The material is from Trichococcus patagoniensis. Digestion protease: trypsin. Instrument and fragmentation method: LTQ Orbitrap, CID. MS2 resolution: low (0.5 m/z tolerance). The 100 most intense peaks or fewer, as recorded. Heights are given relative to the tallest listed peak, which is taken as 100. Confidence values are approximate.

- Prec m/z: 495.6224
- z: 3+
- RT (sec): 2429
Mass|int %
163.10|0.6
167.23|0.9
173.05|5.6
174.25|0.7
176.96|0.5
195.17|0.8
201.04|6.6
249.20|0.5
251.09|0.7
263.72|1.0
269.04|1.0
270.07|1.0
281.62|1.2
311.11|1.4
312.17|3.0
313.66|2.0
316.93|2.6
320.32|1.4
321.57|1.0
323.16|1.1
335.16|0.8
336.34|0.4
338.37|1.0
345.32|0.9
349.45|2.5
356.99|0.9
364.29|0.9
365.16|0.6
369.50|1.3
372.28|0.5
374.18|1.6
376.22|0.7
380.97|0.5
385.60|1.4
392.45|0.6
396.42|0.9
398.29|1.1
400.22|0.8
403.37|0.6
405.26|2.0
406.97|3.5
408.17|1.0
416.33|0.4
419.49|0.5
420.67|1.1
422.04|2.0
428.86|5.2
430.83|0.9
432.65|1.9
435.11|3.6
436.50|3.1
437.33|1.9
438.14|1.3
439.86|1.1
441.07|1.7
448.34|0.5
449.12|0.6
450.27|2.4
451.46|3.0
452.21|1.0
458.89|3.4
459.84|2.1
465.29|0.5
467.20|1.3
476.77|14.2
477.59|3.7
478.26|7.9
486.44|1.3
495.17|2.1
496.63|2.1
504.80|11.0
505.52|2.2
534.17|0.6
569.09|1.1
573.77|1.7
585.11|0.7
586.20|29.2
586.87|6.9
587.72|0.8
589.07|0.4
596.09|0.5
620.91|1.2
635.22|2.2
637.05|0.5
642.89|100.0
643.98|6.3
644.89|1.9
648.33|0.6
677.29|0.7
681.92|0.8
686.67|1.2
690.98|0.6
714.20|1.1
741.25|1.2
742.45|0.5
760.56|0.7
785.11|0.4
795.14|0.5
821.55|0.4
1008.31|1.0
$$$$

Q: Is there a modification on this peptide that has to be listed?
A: The answer is no.

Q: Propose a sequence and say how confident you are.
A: SLLYGGVILHDIGK 0.99

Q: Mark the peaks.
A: 476.77 [y9++], 504.80 [y10++], 586.20 [y11++], 642.89 [y12++], 201.04 [b2], 458.89 [b9++], 173.05 [a2]

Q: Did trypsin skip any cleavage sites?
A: The peptide contains none.

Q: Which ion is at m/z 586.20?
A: Identity of m/z 586.20: y11++ - the last 11 residues (YGGVILHDIGK), charge 2+.